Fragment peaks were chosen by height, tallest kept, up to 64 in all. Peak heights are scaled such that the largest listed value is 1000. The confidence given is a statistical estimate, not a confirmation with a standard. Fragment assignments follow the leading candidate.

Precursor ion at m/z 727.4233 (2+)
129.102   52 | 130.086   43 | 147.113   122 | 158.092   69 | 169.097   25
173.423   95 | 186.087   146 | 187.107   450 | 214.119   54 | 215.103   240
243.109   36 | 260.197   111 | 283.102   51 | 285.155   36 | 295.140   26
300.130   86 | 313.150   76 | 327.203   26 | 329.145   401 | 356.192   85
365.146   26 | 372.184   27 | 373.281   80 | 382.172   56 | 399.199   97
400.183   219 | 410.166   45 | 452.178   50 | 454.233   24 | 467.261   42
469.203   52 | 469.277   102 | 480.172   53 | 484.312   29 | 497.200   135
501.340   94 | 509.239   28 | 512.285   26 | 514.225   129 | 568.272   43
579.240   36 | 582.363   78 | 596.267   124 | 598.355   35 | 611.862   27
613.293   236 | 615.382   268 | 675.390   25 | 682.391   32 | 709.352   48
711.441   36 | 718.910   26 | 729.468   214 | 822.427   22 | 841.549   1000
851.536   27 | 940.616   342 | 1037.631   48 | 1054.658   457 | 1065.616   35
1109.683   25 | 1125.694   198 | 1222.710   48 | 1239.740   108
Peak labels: 841.549 = y7, 1054.658 = y9, 187.107 = a2, 329.145 = b3, 940.616 = y8, 615.382 = y5, 215.103 = b2, 613.293 = b6, 400.183 = b4, 1125.694 = y10, 186.087 = internal NA, 497.200 = b5-NH3, 514.225 = b5, 596.267 = b6-NH3, 147.113 = y1, 260.197 = y2, 1239.740 = y11, 469.277 = internal ILNQ, 399.199 = internal VNAN, 501.340 = y4, 300.130 = internal NAN, 356.192 = internal LNQ, 373.281 = y3, 158.092 = internal NA-CO, 382.172 = b4-H2O, 214.119 = internal VN, 129.102 = y1-H2O, 1037.631 = y9-NH3, 709.352 = b7-NH3, 1222.710 = y11-NH3, 130.086 = y1-NH3, 243.109 = internal NQ, 285.155 = internal VNA, 711.441 = y6-NH3, 598.355 = y5-NH3, 484.312 = y4-NH3, 611.862 = y11-NH3++, 372.184 = a4, 718.910 = prec-NH3++, 327.203 = internal NVI, 822.427 = b8-NH3
ID: DVNANVILNQLLK (99%)
Mods: none; Formula: C64H112N18O20; Calculated monoisotopic mass: 1452.8300 Da; Error: +1.4 ppm; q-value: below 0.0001; Residues whose order the peaks leave open: D1-V2

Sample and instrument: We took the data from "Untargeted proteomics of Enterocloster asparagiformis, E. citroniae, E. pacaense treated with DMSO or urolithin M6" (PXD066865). Experimental condition: material: cell lysate; treatment: vehicle (DMSO); time: 4 h. The proteins had been digested by trypsin. Tandem mass spectra were obtained on Orbitrap Fusion.